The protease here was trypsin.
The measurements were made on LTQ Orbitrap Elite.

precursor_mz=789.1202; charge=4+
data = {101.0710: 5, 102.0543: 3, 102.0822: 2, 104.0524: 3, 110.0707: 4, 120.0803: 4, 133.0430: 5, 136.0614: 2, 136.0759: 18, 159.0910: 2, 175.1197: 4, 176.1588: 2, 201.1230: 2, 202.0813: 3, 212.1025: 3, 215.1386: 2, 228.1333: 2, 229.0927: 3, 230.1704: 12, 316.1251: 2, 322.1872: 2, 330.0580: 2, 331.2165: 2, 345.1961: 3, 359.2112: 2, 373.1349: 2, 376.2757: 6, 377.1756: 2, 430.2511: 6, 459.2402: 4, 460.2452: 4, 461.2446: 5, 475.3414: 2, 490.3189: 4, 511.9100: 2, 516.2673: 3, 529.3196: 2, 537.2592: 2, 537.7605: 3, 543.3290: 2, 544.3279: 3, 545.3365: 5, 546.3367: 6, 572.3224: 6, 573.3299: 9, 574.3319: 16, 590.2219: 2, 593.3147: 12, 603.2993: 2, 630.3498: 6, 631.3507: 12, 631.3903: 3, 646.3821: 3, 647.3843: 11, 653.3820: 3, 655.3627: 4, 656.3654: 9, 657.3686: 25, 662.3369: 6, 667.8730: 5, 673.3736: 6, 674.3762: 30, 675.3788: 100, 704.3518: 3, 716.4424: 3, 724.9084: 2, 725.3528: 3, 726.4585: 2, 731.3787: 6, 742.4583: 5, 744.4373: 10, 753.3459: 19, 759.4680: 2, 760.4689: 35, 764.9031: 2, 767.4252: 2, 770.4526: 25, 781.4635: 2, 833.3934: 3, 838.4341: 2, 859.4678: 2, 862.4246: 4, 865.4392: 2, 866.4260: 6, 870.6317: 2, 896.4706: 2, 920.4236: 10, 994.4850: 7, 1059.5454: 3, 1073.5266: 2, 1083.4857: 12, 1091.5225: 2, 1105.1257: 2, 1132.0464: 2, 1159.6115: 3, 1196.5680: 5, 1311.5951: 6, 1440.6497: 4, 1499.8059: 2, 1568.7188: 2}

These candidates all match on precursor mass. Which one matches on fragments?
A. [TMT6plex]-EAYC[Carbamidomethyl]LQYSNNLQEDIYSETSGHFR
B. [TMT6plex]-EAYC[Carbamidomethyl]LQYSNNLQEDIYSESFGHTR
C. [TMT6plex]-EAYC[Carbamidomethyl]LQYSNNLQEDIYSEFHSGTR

A - [TMT6plex]-EAYC[Carbamidomethyl]LQYSNNLQEDIYSETSGHFR. A count of matched b and y ions gives 19 for A, 15 for B and 15 for C.

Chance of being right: 0.99
Fragment assignments: 101.0710 (immonium Q) | 102.0543 (immonium E) | 110.0707 (immonium H) | 120.0803 (immonium F) | 133.0430 (immonium C(cam)) | 136.0759 (immonium Y) | 175.1197 (y1) | 230.1704 (cleaved tag) | 316.1251 (int SNN) | 322.1872 (y2) | 331.2165 (a1) | 359.2112 (b1) | 373.1349 (int QED) | 430.2511 (b2) | 459.2402 (y3) | 516.2673 (y4) | 593.3147 (b3) | 603.2993 (y5) | 704.3518 (y6) | 725.3528 (a4) | 753.3459 (b4) | 833.3934 (y7) | 838.4341 (a5) | 866.4260 (b5) | 920.4236 (y8) | 994.4850 (b6) | 1083.4857 (y9) | 1196.5680 (y10) | 1311.5951 (y11) | 1440.6497 (y12) | 1568.7188 (y13)